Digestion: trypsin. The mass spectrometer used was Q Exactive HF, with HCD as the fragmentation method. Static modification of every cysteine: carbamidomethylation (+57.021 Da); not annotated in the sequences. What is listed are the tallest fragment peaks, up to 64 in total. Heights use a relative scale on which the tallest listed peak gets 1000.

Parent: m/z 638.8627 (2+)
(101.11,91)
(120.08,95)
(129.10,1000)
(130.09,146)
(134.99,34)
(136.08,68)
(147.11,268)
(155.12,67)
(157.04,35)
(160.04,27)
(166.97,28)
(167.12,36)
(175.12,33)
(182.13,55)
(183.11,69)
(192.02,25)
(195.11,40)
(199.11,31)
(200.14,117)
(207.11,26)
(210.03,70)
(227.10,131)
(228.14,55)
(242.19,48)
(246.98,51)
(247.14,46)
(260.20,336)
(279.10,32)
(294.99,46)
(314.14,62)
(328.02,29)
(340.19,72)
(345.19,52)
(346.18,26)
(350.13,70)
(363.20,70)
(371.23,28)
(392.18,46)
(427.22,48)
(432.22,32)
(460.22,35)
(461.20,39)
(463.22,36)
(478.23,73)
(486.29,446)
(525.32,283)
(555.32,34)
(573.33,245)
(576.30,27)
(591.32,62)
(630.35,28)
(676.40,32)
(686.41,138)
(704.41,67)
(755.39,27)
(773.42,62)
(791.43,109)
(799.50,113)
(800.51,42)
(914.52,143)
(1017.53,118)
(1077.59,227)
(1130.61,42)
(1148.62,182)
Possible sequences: {"KAYDLLSPELK": "99%"}
Modifications: none | Error: +2.7 ppm | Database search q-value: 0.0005 | Observed mass: 1275.711 Da | Order not shown by the fragments: P8-E9
Identified fragments:
101.11: a1
129.10: y1-H2O
130.09: y1-NH3
136.08: immonium Y
147.11: y1
182.13: b2-H2O
183.11: b2-NH3
199.11: int PE-CO
200.14: b2
227.10: int PE
242.19: y2-H2O
260.20: y2
279.10: int YD
314.14: int SPE
340.19: int PEL
345.19: b3-H2O
346.18: b3-NH3
350.13: int AYD
363.20: b3
371.23: y3-H2O
392.18: int YDL
427.22: int LSPE
460.22: b4-H2O
461.20: b4-NH3
463.22: int AYDL
478.23: b4
486.29: y4
555.32: y5-H2O
573.33: y5
591.32: b5
630.35: precursor-NH3++
676.40: a6
686.41: y6
704.41: b6
773.42: b7-H2O
791.43: b7
799.50: y7
914.52: y8
1017.53: b9
1077.59: y9
1130.61: b10
1148.62: y10